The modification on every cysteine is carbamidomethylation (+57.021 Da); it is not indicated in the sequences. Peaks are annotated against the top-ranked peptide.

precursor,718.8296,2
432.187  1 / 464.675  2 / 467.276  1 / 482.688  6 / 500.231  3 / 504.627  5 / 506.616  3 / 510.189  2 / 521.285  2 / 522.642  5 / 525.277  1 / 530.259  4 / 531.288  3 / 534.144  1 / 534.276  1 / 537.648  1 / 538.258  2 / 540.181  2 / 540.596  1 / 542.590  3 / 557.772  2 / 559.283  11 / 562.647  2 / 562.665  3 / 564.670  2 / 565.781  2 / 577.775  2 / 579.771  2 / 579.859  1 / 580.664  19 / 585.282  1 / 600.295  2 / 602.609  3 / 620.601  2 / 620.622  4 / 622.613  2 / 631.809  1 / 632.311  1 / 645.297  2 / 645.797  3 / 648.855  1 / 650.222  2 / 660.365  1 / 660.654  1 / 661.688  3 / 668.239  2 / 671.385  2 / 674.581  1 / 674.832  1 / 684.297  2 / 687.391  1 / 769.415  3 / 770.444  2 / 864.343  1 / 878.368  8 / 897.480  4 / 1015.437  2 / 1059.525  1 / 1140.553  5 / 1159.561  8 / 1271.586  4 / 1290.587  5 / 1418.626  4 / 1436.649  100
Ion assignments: 540.181 y4; 668.239 y5 +Q; 878.368 y7 +PL; 1015.437 y8 +H; 559.283 b4; 769.415 b6 +PL; 897.480 b7 +Q; 645.297 b10++ +CTM; 650.222 y5-H2O; 1140.553 b9-H2O; 1271.586 b10-H2O; 531.288 a4; 1436.649 precursor; 645.797 b10++ isotope
Ranked matches:
1. RHQHPLQCTME: confident
PTMs: only the fixed ones
Molecular formula: C58H93N21O18S2
Theoretical neutral mass: 1435.6449 Da
Precursor error: -0.2 ppm
Source protein: ATP-dependent Clp protease adapter protein ClpS (clpS, B8GZM8)
Organism: Caulobacter vibrioides
Observed mass: 1435.645 Da
Termini: one end was not made by the enzyme
Order not fixed by the main ion series: R1-Q3, P5-L6, C8-M10

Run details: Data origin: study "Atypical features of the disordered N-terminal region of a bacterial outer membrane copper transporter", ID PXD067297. Source organism: Caulobacter vibrioides NA1000. The sample: strain: NA1000; medium: PYE. The digest was prepared with trypsin. Mass spectrometer used: timsTOF Pro.